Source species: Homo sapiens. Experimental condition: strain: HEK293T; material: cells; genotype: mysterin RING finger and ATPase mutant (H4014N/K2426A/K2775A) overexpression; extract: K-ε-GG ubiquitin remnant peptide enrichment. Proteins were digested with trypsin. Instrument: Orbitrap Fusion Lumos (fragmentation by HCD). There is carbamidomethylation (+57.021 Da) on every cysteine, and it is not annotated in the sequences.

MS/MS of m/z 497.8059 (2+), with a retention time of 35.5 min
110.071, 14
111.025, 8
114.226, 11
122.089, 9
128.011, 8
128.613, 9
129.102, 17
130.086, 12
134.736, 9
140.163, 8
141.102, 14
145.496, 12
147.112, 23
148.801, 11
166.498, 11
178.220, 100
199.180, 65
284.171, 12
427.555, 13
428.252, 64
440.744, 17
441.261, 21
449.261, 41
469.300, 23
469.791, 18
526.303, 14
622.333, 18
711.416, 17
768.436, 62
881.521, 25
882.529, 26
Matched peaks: immonium H 110.071 | y1-H2O 129.102 | y1-NH3 130.086 | y1 147.112 | a2 199.180 | y2 284.171 | y6^2+ 441.261 | b4 469.300 | y3 526.303 | y5 768.436 | y6 881.521 | y6 iso1 882.529
Ranked matches:
  LLELK(+114.04)HK (possible)
  IIELK(+114.04)HK (possible)
Measured neutral mass: 993.597 Da